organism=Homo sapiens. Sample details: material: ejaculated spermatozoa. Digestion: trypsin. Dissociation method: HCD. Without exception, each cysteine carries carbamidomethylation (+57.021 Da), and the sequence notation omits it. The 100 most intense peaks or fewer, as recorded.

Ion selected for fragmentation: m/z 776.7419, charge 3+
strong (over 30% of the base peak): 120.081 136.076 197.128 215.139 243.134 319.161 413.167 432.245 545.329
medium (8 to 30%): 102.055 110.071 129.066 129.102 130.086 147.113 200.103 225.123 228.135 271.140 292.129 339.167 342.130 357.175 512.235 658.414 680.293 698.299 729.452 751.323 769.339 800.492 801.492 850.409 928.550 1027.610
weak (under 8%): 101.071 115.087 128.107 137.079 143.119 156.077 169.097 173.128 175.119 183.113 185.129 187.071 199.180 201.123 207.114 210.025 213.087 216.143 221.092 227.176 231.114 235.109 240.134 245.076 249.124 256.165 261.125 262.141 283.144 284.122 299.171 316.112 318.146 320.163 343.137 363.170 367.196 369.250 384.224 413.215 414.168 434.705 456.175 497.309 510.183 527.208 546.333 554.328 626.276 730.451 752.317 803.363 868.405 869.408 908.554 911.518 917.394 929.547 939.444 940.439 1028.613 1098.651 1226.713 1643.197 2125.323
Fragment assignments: 101.071 Q immonium, 102.055 a(1)+, 129.066 internal-GA, 129.102 y(1)-H2O+, 130.086 y(1)-NH3+, 136.076 Y immonium, 137.079 Y immonium M+1, 147.113 y(1)+, 185.129 internal-AI, 199.180 internal-IL-CO, 200.103 internal-QA, 207.114 internal-AY-CO, 213.087 internal-PD, 215.139 a(2)+, 216.143 a(2)+ M+1, 221.092 internal-YG, 225.123 b(2)-H2O+, 227.176 internal-IL, 228.135 internal-IN, 235.109 internal-AY, 243.134 b(2)+, 245.076 internal-DE, 256.165 internal-AAI, 262.141 y(2)+, 271.140 internal-QAA, 292.129 internal-AYG, 299.171 internal-AVQ, 316.112 internal-DEA, 319.161 y(3)+, 320.163 y(3)+ M+1, 339.167 b(3)-H2O+, 342.130 internal-PDE, 343.137 internal-PDE M+1, 357.175 b(3)+, 369.250 internal-AAIL, 384.224 internal-QAAI, 413.167 internal-PDEA, 414.168 internal-PDEA M+1, 432.245 y(4)+, 456.175 internal-NPDE, 512.235 internal-PDEAV, 545.329 y(5)+, 546.333 y(5)+ M+1, 658.414 y(6)+, 680.293 b(6)-H2O+, 698.299 b(6)+, 729.452 y(7)+, 730.451 y(7)+ M+1, 751.323 b(7)-H2O+, 752.317 b(7)-NH3+, 769.339 b(7)+, 800.492 y(8)+, 801.492 y(8)+ M+1, 868.405 b(8)+, 869.408 b(8)+ M+1, 911.518 y(9)-NH3+, 928.550 y(9)+, 929.547 y(9)+ M+1, 939.444 b(9)+, 940.439 b(9)+ M+1, 1027.610 y(10)+, 1028.613 y(10)+ M+1, 1098.651 y(11)+, 1226.713 y(13)+
Suggested sequence: [+42.0106]-SINPDEAVAYGAAVQAAILIGDK
Conf.: 99%
Modifications: acetylation on the N-terminus
Formula: C103H166N26O35
Calculated monoisotopic mass: 2327.2009 Da
Error: +1.3 ppm
Intensity explained: 78%
Backbone bonds with an ion: 18 of 22
Protein match: Heat shock-related 70 kDa protein 2 (HSPA2, P54652)
Residues: 365-387
Protein's organism: Homo sapiens
Neutral mass: 2327.204 Da